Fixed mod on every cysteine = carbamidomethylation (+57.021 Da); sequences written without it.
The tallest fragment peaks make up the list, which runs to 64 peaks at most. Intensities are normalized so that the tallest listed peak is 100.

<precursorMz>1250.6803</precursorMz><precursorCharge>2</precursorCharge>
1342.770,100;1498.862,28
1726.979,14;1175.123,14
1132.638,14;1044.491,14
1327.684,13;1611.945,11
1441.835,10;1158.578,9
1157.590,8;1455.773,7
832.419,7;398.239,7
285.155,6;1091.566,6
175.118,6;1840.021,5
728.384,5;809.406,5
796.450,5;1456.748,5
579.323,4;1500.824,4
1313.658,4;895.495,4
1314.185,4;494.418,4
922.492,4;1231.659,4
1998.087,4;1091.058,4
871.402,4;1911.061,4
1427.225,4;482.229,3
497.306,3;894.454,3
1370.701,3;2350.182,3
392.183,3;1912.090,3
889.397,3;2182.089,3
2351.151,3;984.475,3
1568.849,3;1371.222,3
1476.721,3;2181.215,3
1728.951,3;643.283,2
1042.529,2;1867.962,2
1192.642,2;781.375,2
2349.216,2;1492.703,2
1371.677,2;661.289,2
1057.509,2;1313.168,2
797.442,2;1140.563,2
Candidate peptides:
* WTSQSALDLGVPLPIITESVFAR, 0.99
PTMs: none; Mass error: +3.5 ppm; Matched intensity: 52%; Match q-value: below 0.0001; Organism: Bacillus atrophaeus; Residues whose order the peaks leave open: W1-S5, P12-L13, P14-I15, T17-E18, S19-A22
Matched peaks: y1+ = 175.12 | y5+ = 579.32 | y7+ = 809.41 | y8+ = 922.49 | y10+ = 1132.64 | y12+ = 1342.77 | y13+ = 1441.84 | y14+ = 1498.86 | y15+ = 1611.95 | y16+ = 1726.98 | y18+ = 1911.06 | b6+ = 661.29 | b8+ = 889.40 | b11+ = 1158.58 | b6-H2O+ = 643.28 | b8-H2O+ = 871.40 | b9-H2O+ = 984.48 | b11-H2O+ = 1140.56

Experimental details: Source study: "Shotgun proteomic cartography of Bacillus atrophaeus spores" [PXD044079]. Origin (species): Bacillus atrophaeus ATCC 9372. The sample: strain: ATCC 9372; material: spores; extract: SDS-PAGE single band, trypsin digest. Enzyme: trypsin. For these measurements the instrument was Q Exactive HF.